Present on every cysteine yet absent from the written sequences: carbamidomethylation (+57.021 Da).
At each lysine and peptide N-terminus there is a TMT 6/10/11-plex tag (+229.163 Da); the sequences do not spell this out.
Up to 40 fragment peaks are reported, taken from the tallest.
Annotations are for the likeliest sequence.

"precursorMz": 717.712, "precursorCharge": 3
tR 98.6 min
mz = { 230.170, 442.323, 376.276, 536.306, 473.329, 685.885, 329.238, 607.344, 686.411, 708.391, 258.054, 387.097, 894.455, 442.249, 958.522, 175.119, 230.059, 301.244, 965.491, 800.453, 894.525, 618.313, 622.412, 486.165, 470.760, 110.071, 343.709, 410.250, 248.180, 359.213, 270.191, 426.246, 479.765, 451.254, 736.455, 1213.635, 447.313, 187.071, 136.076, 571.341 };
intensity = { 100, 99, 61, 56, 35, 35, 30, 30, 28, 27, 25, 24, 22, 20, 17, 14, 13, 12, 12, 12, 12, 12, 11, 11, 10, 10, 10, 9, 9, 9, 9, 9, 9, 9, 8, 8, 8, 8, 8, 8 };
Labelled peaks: 376.276 -> y1 +K, 536.306 -> y2 +C, 607.344 -> y3 +A, 708.391 -> y4 +T, 894.455 -> y6 +GE, 965.491 -> y7 +A, 329.238 -> b1 +V, 442.323 -> b2 +L, 686.411 -> b4 +PM(ox), 800.453 -> b5 +N, 958.522 -> b7 +TG, 622.412 -> b4-CH4SO, 736.455 -> b5-CH4SO, 894.525 -> b7-CH4SO, 301.244 -> a1, 187.071 -> internal GE, 230.170 -> cleaved tag
Leading candidate: VLPM(ox)NTGVEAGETACK
P(correct): 99%
Mods: oxidation on M4; Chemical formula: C85[13C]8H157N21[15N]2O30S2; Monoisotopic mass: 2150.1117 Da; Explained intensity: 64%; Cleavages seen: 11 of 15; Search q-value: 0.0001; Measured neutral mass: 2150.114 Da; Order not shown by the fragments: P3-M4, T6-G7, V8-E9, G11-E12

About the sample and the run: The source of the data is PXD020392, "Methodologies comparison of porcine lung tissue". Material from Sus scrofa domesticus was analysed. Sample details: material: lung tissue; tmt mix: control and hydrogen sulfide inhalation lung samples; fraction: fraction 4. Protease for the digest: trypsin. Note that the data were acquired on Orbitrap Fusion Lumos with HCD fragmentation.